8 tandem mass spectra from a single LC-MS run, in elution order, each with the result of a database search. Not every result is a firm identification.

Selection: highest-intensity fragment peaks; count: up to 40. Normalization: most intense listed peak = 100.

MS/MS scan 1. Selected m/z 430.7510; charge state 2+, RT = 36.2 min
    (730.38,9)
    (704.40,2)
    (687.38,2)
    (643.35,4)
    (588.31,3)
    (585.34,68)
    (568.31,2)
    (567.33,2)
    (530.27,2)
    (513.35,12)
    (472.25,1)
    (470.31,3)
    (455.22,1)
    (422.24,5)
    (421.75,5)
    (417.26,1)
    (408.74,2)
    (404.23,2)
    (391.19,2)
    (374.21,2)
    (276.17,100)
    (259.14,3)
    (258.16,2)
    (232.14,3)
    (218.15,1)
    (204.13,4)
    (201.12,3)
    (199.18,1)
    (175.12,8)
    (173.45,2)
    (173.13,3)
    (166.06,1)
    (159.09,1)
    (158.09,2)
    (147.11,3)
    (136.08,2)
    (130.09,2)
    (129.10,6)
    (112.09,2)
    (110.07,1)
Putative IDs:
1) ISIRDTR (confidence 0.80)
2) something else (confidence 0.20)
Neutral mass: 859.487 Da
Ion assignments: 112.09 imm(R-NH3), 158.09 y1-NH3, 173.13 a2, 175.12 y1, 201.12 b2, 258.16 y2-H2O, 259.14 y2-NH3, 276.17 y2, 374.21 y6++, 391.19 y3, 421.75 p-H2O++, 422.24 p-NH3++, 470.31 b4, 472.25 int. SIRD, 530.27 y4-NH3, 567.33 b5-H2O, 568.31 b5-NH3, 585.34 b5, 643.35 y5-NH3, 730.38 y6-NH3

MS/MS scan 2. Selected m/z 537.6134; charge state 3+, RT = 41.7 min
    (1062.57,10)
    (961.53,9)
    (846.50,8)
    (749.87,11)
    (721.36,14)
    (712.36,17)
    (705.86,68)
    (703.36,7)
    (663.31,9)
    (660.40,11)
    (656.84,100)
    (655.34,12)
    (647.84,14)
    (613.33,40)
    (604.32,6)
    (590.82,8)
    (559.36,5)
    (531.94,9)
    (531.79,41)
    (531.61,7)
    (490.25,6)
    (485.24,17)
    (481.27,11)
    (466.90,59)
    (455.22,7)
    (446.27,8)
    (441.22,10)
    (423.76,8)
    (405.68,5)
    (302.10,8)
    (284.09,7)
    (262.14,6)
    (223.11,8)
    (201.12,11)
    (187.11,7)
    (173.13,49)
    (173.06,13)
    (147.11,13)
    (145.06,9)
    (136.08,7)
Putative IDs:
1) SLTEEEYKEQVKK (confidence 0.65)
2) something else (confidence 0.35)
Neutral mass: 1609.818 Da
Ion assignments: 136.08 imm(Y), 147.11 y1, 173.13 a2, 201.12 b2, 531.61 p-H2O+++, 531.94 p-NH3+++, 590.82 y9++, 655.34 y10++, 705.86 y11++

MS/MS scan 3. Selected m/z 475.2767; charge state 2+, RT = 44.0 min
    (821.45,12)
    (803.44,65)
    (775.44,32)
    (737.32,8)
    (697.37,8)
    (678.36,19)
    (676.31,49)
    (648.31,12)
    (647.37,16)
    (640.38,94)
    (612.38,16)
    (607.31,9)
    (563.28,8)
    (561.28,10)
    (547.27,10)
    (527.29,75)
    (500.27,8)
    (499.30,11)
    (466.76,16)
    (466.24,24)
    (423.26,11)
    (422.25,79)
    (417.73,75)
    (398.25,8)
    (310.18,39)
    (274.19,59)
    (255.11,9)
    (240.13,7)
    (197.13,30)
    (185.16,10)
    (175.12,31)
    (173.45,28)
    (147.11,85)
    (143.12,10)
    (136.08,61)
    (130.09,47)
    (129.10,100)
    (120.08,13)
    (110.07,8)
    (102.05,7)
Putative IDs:
1) RLQELYK (confidence 0.55)
2) something else (confidence 0.45)
Neutral mass: 948.539 Da
Ion assignments: 102.05 imm(E), 129.10 y1-H2O, 130.09 y1-NH3, 136.08 imm(Y), 147.11 y1, 310.18 y2, 398.25 b3, 423.26 y3, 466.76 p-NH3++, 499.30 a4, 527.29 b4, 612.38 a5, 640.38 b5, 775.44 y6-H2O, 803.44 b6

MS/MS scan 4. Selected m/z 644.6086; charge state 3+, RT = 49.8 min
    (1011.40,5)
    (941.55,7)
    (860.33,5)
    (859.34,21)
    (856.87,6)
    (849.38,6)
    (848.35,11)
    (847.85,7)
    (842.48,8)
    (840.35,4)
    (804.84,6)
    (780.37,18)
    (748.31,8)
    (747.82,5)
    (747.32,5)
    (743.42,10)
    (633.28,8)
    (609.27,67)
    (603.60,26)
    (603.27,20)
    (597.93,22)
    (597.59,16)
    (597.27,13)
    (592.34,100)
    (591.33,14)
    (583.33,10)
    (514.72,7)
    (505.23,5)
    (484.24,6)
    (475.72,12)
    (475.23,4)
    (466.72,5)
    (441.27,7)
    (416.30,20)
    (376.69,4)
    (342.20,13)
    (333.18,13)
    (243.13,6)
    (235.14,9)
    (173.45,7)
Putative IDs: unknown
Neutral mass: 1930.804 Da

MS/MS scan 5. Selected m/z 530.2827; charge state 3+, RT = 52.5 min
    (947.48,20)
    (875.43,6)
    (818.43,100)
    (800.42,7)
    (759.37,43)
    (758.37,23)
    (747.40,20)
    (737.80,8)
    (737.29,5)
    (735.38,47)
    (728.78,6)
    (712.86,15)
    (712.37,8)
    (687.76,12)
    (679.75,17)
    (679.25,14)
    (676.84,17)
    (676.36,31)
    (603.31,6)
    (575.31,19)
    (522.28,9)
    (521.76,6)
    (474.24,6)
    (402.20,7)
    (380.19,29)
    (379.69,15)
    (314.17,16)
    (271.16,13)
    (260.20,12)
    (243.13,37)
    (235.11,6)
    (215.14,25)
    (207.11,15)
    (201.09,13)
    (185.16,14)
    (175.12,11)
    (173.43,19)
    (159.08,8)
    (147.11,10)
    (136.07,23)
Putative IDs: none found
Neutral mass: 1587.826 Da
A peptide near this m/z would explain some peaks: IEAATGIETR (2+), giving 175.12 y1, 243.13 b2, 314.17 b3, 575.31 y5, 676.36 y6, 747.40 y7, 818.43 y8, 947.48 y9

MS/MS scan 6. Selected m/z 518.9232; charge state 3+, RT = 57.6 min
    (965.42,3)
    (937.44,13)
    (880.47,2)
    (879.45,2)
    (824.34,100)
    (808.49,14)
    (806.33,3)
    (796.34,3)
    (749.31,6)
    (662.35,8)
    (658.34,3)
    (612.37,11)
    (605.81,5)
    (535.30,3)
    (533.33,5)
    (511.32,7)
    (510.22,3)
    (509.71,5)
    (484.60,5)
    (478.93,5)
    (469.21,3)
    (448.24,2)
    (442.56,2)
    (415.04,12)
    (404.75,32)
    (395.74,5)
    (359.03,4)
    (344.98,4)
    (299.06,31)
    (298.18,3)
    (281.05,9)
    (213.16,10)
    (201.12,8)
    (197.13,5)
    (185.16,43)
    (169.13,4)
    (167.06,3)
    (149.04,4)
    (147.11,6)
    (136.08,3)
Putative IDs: no confident match
Neutral mass: 1553.748 Da

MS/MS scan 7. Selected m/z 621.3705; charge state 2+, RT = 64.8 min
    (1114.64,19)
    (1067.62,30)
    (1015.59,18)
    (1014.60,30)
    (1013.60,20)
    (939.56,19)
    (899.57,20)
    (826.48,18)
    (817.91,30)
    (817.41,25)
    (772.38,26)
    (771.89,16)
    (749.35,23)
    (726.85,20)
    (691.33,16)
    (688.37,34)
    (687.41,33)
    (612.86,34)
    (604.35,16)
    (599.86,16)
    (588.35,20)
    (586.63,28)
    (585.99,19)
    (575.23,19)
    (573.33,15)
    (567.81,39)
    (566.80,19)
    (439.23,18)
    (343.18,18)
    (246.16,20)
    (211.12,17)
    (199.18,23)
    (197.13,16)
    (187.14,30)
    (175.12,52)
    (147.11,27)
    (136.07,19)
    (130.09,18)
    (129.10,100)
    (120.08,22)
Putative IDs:
1) ARDLVVTAIQR (confidence 0.95)
Modifications: none
Neutral mass: 1240.726 Da
Order taken from the database: A1-R2, L4-V5, T7-A8
Ion assignments: 175.12 y1, 211.12 b2-NH3, 343.18 b3, 439.23 b4-NH3, 588.35 y5, 612.86 p-NH3++, 687.41 y6, 826.48 b8, 899.57 y8, 939.56 b9, 1014.60 y9, 1067.62 b10

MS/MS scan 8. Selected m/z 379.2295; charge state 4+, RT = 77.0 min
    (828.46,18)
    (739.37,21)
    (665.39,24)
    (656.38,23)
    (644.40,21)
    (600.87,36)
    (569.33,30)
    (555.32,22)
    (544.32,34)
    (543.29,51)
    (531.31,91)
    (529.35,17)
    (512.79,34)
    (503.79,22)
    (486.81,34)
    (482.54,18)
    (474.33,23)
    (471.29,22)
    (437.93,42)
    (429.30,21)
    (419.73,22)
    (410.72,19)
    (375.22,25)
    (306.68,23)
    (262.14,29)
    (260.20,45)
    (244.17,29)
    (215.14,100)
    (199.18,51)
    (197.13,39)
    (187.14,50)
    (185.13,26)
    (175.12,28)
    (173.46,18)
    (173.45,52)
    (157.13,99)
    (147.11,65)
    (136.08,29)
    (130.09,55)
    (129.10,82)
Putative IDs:
1) ALELDDRKVTILK (confidence 0.99)
Modifications: none
Taxon: [Clostridium] asparagiforme
Neutral mass: 1512.889 Da
Order taken from the database: A1-L2, R7-V9
Ion assignments: 129.10 y1-H2O, 130.09 y1-NH3, 147.11 y1, 157.13 a2, 185.13 b2, 187.14 y3++, 260.20 y2, 429.30 y7++, 474.33 y4, 486.81 y8++, 544.32 y9++, 600.87 y10++, 656.38 y11-H2O++, 665.39 y11++

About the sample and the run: The sample: material: cell lysate; treatment: vehicle (DMSO); time: 4 h. Cleavage enzyme: trypsin. Acquisition was done on Orbitrap Fusion.